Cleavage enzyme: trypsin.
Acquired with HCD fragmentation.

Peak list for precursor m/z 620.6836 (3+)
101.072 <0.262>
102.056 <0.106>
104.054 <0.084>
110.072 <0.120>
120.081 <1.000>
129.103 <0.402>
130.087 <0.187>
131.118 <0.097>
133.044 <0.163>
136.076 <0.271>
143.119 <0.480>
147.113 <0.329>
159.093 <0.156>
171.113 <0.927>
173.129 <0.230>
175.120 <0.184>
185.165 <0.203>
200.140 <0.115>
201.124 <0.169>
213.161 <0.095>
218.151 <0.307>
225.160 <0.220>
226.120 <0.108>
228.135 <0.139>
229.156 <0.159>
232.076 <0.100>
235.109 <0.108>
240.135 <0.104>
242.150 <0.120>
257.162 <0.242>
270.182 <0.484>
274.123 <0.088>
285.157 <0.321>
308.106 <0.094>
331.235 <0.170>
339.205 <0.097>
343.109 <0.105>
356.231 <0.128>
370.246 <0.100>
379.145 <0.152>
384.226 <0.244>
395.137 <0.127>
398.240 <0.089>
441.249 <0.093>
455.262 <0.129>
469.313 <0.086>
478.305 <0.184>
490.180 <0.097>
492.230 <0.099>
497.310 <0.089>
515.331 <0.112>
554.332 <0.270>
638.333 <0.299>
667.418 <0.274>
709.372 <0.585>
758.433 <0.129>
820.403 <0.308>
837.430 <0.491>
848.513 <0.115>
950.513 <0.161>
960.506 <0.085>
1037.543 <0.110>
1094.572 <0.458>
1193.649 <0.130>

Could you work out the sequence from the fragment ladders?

A neutral mass of 1859.029 Da follows from the precursor at m/z 620.6836 with charge 3+.

y series from the C-terminal end, starting value H2O + H+ (19.018):
y1 147.113: +128.095 = K
y2 218.151: +71.038 = A
y3 331.235: +113.084 = L/I
y4 478.305: +147.070 = F
y5 638.333: +160.028 = C(+57.02)
y6 709.372: +71.039 = A
y7 837.430: +128.058 = Q
y8 950.513: +113.083 = L/I
y9 1037.543: +87.030 = S
y10 1094.572: +57.029 = G
y11 1193.649: +99.077 = V
Intact peptide (MH+) less the final y ion: 666.39 = a stretch that the mass alone does not identify

From the N-terminus, the b series, with one proton (1.007) as its origin:
b2 171.113: +170.106 = a gap consistent with A + V, or G + L/I
b3 270.182: +99.069 = V
b 497.310: +227.128 = a gap consistent with A + R, or L/I + N, or Q + V
b 554.332: +57.022 = G
b 667.418: +113.086 = L/I

What the steps support is [170.106]V[227.128]GLVGSLQAC[Carbamidomethyl]FLAK; they leave the rest open. Read L as L or I.

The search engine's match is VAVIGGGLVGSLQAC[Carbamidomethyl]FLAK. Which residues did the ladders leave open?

170.106: VA, 170.106 by calculation
227.128: IGG, 227.127 by calculation
The whole peptide comes to 1859.034 Da, against 1859.029 measured.

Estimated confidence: 0.99
Annotation:
| m/z | ion |
|---|---|
| 147.113 | y(1) |
| 218.151 | y(2) |
| 331.235 | y(3) |
| 478.305 | y(4) |
| 638.333 | y(5) |
| 709.372 | y(6) |
| 837.430 | y(7) |
| 950.513 | y(8) |
| 1037.543 | y(9) |
| 1094.572 | y(10) |
| 1193.649 | y(11) |
| 171.113 | b(2) |
| 270.182 | b(3) |
| 497.310 | b(6) |
| 554.332 | b(7) |
| 667.418 | b(8) |
| 129.103 | y(1)-H2O |
| 130.087 | y(1)-NH3 |
| 200.140 | y(2)-H2O |
| 201.124 | y(2)-NH3 |
| 820.403 | y(7)-NH3 |
| 143.119 | a(2) |
| 469.313 | a(6) |
| 185.165 | int(VI-CO) |
| 213.161 | int(VI) |
| 228.135 | int(IGG) |
| 232.076 | int(AC[Carbamidomethyl]) |
| 242.150 | int(LQ) |
| 285.157 | int(IGGG) |
| 308.106 | int(C[Carbamidomethyl]F) |
| 379.145 | int(AC[Carbamidomethyl]F) |
| 492.230 | int(AC[Carbamidomethyl]FL) |
| 101.072 | Q immonium |
| 120.081 | F immonium |
| 133.044 | C(cam) immonium |